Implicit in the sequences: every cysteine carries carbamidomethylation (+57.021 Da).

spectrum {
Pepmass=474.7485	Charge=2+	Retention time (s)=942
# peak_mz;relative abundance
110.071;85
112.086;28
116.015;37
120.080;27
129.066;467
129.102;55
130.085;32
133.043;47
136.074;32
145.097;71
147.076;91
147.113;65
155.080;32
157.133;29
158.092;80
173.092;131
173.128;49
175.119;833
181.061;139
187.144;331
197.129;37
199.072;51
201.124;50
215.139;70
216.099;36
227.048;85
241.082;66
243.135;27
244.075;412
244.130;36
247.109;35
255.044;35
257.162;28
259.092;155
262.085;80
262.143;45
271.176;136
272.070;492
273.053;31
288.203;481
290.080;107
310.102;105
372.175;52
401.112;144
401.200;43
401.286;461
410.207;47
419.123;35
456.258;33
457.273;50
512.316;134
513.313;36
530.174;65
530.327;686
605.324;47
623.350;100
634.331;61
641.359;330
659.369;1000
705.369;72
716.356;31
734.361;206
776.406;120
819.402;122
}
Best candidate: TAAACVLSR - more likely than not
Peak labels: 112.086: Imm-R-17, 133.043: Imm-C(cam), 145.097: a(2), 155.080: b(2)-18, 158.092: y(1)-17, 173.092: b(2), 175.119: y(1), 244.130: b(3), 457.273: y(4)-17, 634.331: y(5), 705.369: y(6), 776.406: y(7)
Probably mixed in: ECEEIIR [z=2] - 288.203: y(2), 290.080: b(2), 401.286: y(3), 419.123: b(3), 530.327: y(4), 659.369: y(5), 819.402: y(6)

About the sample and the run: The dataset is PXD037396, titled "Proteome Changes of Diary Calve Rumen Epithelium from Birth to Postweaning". The biological source of the sample is Bos taurus. The sample: strain: Holstein; material: rumen epithelium. The sample was digested using trypsin. The mass spectrometer used was Q Exactive HF, with HCD as the fragmentation method.